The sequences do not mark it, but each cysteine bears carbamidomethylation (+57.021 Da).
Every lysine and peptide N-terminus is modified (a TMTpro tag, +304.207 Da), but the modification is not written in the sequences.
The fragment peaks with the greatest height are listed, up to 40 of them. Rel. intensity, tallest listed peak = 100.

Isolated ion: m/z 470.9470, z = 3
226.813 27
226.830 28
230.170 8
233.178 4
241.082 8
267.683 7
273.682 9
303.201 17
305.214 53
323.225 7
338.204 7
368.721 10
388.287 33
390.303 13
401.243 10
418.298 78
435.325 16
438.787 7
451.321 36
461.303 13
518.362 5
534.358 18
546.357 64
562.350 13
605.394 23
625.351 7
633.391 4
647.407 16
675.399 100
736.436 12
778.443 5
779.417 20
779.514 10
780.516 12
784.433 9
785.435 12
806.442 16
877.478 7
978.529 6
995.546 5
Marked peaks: 451.321 = y(1) | 736.436 = y(4) | 368.721 = y(4)^2 | 418.298 = b(1) | 546.357 = b(2) | 675.399 = b(3) | 390.303 = a(1) | 518.362 = a(2) | 647.407 = a(3) | 305.214 = intact tag
Rank 1: LQEPGMK (95%)
PTMs: only the fixed ones | Chemical formula: C50[13C]14H109N11[15N]4O17S | Monoisotopic mass: 1409.8198 Da | Matched intensity: 51% | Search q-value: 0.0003 | Protein: Pullulanase (amyX, Q6MNL9) | Location: 754-760 | Species: Bdellovibrio bacteriovorus | Observed mass: 1409.819 Da

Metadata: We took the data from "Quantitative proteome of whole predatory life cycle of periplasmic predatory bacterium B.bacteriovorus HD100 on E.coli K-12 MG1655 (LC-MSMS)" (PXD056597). Source species: Bdellovibrio bacteriovorus HD100. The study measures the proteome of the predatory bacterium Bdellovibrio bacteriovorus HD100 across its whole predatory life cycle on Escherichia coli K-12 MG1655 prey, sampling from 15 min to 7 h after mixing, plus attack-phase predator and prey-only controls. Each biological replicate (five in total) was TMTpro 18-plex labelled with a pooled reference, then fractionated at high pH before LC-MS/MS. Digestion of the proteins employed trypsin. The mass spectrometer used for acquisition was Orbitrap Fusion Lumos.